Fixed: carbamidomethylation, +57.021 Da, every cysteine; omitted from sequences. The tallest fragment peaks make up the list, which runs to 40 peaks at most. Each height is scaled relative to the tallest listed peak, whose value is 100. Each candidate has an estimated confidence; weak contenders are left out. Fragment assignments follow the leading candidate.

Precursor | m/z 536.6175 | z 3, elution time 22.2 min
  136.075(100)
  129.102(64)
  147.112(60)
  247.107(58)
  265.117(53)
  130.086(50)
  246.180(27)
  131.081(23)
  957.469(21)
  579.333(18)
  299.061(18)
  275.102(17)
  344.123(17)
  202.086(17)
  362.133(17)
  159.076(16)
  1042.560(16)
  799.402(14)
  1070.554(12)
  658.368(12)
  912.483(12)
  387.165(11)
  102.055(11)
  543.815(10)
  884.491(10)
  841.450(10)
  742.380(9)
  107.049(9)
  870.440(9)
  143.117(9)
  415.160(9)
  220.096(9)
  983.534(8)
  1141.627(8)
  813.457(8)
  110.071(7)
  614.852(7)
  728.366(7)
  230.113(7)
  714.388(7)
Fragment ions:
| m/z | ion |
|---|---|
| 147.112 | y1 +K |
| 246.180 | y2 +V |
| 543.815 | y11(2+) |
| 579.333 | y12(2+) +A |
| 614.852 | y13(2+) +A |
| 658.368 | y14(2+) +S |
| 129.102 | y1-H2O |
| 130.086 | y1-NH3 |
| 275.102 | b2-H2O |
| 362.133 | b3-H2O |
| 102.055 | a1 |
| 265.117 | a2 |
| 131.081 | SA-CO internal |
| 159.076 | SA internal |
| 230.113 | SAA internal |
| 136.075 | Imm-Y |
Call: EYSAAVARGESAGLVK (strong, 90%)
Molecular formula: C69H114N20O24; Precursor error: -0.5 ppm; Share of listed intensity explained: 61%; Cleavages seen: 6 of 15; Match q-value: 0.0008; Protein's organism: Equus caballus; Precursor neutral mass: 1606.831 Da

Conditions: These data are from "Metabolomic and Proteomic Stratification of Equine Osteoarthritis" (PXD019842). Material from Equus caballus was analysed. Sample details: material: synovial fluid; extract: ProteoMiner depleted. Proteolysis was carried out with trypsin. Spectra were acquired on Q Exactive.